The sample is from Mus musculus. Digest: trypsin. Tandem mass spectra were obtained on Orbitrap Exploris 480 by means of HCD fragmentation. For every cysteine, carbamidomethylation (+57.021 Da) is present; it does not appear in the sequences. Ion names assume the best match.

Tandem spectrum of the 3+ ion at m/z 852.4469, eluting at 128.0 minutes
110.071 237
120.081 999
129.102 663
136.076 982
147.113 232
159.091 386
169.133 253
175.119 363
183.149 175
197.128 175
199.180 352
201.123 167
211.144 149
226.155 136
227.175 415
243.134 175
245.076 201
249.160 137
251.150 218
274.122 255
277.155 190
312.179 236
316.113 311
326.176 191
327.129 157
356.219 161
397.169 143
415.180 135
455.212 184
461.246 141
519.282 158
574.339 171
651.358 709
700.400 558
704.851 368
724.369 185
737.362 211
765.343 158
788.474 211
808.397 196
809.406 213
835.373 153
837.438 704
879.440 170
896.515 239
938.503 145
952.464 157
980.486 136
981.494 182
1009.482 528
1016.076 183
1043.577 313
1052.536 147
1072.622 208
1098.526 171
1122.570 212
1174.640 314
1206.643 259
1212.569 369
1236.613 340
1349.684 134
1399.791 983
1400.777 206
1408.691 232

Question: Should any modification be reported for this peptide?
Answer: No reportable modification.

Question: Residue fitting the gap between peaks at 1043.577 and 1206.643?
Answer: The residue matching the gap of 163.066 is tyrosine (Y), residue mass 163.063.

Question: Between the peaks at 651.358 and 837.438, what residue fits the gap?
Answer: The two peaks differ by 186.080; this matches tryptophan (W), residue mass 186.079.

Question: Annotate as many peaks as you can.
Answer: 110.071: imm H | 120.081: imm F | 136.076: imm Y | 159.091: imm W | 175.119: y(1) | 211.144: b(2)-NH3 | 312.179: y(2) | 455.212: PDLE internal | 651.358: y(5) | 765.343: PDLEFY internal | 837.438: y(6) | 896.515: b(8) | 952.464: y(7) | 1009.482: y(8) | 1043.577: b(9) | 1122.570: y(9) | 1206.643: b(10) | 1236.613: y(10)

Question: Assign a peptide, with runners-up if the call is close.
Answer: KVTLPDLEFYINLGDWPLEHR - very strong

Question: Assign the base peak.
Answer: The m/z 120.081 peak is imm F, meaning the immonium ion of phenylalanine.

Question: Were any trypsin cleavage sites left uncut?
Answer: n = 1; after K1.

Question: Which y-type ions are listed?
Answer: y1, y2, y5, y6, y7, y8, y9 and y10.